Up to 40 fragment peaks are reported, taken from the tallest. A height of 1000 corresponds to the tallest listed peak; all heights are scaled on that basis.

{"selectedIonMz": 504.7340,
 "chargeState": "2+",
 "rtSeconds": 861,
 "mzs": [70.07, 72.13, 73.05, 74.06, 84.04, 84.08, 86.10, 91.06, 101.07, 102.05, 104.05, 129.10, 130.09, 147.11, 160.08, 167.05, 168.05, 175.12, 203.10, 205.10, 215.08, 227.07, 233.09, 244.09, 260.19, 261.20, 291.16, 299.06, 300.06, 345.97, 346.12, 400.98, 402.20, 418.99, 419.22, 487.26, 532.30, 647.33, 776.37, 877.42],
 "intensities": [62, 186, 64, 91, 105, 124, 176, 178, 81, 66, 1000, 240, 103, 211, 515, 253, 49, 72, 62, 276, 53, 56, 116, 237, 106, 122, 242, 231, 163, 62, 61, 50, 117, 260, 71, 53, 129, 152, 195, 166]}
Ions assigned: 147.11 y1 | 291.16 y3 | 419.22 y4 | 532.30 y5 | 647.33 y6 | 776.37 y7 | 877.42 y8 | 233.09 b2 | 129.10 y1-18 | 130.09 y1-17 | 402.20 y4-17 | 215.08 b2-18 | 205.10 a2 | 346.12 int TED | 74.06 immonium T | 84.04 immonium E-18 | 84.08 immonium K-17 | 86.10 immonium L/I | 101.07 immonium Q | 102.05 immonium E | 104.05 immonium M
Candidates:
  MTEDLQGSK, 99%
Elemental formula: C40H69N11O17S
Calculated mass: 1007.4594 Da
Mass error: -5.9 ppm
Backbone bonds with an ion: 7 of 8
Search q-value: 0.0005
Neutral mass: 1007.453 Da

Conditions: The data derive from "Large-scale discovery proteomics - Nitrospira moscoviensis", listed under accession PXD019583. The sample derives from Nitrospira moscoviensis. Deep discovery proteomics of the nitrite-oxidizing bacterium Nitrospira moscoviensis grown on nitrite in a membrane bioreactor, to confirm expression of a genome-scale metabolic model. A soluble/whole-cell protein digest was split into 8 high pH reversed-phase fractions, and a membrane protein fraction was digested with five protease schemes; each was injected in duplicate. The digestion used trypsin. These spectra were measured on Q Exactive.